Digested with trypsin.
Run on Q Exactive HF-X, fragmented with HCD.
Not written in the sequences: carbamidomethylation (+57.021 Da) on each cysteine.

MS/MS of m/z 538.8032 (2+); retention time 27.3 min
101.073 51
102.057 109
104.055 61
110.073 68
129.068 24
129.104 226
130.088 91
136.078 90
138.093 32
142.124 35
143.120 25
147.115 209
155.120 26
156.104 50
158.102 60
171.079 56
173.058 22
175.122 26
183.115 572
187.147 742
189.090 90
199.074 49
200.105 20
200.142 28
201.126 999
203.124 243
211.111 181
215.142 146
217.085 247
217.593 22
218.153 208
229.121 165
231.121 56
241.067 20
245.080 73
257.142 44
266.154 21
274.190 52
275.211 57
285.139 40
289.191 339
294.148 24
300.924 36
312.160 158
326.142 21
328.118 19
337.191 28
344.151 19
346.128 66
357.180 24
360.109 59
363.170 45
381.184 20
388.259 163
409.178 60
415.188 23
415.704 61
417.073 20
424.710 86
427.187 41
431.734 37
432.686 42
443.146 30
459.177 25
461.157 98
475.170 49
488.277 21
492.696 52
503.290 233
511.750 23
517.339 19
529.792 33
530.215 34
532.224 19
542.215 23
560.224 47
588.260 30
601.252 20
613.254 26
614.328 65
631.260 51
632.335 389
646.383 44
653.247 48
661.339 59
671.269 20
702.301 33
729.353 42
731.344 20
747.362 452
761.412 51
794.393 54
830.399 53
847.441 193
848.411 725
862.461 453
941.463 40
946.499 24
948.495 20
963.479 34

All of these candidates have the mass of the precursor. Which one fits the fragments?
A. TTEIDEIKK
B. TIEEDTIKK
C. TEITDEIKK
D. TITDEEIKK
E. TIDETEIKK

The answer is D. Looking at matched b and y ions, we get 4 for A, 7 for B, 4 for C, 9 for D and 7 for E.

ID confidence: secure
What each peak is: 102.06 = immonium E; 129.10 = y1-H2O; 130.09 = y1-NH3; 147.12 = y1; 187.15 = a2; 215.14 = b2; 275.21 = y2; 431.73 = y7²⁺; 488.28 = y8²⁺; 517.34 = y4; 529.79 = parent-H2O²⁺; 646.38 = y5; 761.41 = y6; 862.46 = y7
Likely co-fragmented peptide: EVTDEDVAAK, charge 2, m/z 538.77; its peaks: 218.15 = y2; 229.12 = b2; 289.19 = y3; 388.26 = y4; 503.29 = y5; 632.34 = y6; 747.36 = y7; 848.41 = y8